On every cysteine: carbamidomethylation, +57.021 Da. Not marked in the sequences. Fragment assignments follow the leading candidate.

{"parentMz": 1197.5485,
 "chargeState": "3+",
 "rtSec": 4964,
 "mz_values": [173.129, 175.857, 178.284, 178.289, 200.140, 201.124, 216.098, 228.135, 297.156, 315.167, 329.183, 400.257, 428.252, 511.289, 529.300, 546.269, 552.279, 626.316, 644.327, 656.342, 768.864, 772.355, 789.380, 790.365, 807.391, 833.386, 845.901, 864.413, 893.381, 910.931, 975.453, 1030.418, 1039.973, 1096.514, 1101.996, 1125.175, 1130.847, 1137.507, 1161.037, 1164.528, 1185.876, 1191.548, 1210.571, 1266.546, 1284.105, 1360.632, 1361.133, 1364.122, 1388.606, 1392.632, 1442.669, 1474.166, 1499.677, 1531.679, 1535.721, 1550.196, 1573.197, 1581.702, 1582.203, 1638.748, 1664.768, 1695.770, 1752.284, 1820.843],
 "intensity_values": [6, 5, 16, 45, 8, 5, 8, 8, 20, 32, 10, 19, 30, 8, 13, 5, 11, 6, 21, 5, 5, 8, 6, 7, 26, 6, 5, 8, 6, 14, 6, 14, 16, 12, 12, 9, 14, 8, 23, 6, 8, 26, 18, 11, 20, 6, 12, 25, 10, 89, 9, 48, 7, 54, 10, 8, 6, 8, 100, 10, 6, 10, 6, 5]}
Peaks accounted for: 173.129 [a2], 200.140 [internal NL-CO], 201.124 [b2], 216.098 [internal TN], 228.135 [internal NL], 297.156 [b3-H2O], 315.167 [b3], 329.183 [internal TNL], 400.257 [a4], 428.252 [b4], 511.289 [b5-H2O], 529.300 [b5], 552.279 [y4], 626.316 [b6-H2O], 644.327 [b6], 789.380 [b7-H2O], 790.365 [b7-NH3], 807.391 [b7], 864.413 [b8], 910.931 [y16(2+)], 975.453 [y17(2+)], 1030.418 [y8], 1039.973 [y18(2+)], 1096.514 [y19(2+)], 1130.847 [y29(3+)], 1161.037 [y20(2+)], 1164.528 [y30(3+)], 1191.548 [precursor-H2O(3+)], 1210.571 [y21(2+)], 1266.546 [y10], 1284.105 [y22(2+)], 1360.632 [y24-CH4SO(2+)], 1361.133 [y24-CH4SO(2+) isotope], 1364.122 [y23(2+)], 1392.632 [y24(2+)], 1474.166 [y25(2+)], 1499.677 [y26-CH4SO(2+)], 1531.679 [y26(2+)], 1535.721 [y13], 1550.196 [y27-CH4SO(2+)], 1573.197 [y27-H2O(2+)], 1582.203 [y27(2+)], 1638.748 [y28(2+)], 1664.768 [y14], 1695.770 [y29(2+)], 1820.843 [y16]
Rank 1: VTNLTDYGCFVEIEEGVEGLVHVSEM[Oxidation]DW[Trp->Kynurenin]TNK, probability 0.85
Modified residues: oxidation on M26 and oxidation to kynurenine on W28
Molecular formula: C155H236N38O56S2
Theoretical neutral mass: 3589.6229 Da
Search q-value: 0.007
Protein's organism: Escherichia coli
Measured neutral mass: 3589.624 Da

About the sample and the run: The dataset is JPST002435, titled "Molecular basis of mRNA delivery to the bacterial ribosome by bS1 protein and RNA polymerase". Source species: Escherichia coli. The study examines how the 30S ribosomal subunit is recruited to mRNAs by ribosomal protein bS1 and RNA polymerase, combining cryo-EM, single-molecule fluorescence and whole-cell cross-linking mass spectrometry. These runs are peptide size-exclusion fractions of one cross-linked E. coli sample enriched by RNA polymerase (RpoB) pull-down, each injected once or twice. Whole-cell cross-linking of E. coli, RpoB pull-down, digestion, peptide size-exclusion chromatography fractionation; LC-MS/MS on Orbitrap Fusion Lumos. Sample conditions: fraction: peptide SEC fraction 6. Proteins were digested with trypsin. Acquired on Orbitrap Fusion Lumos with HCD.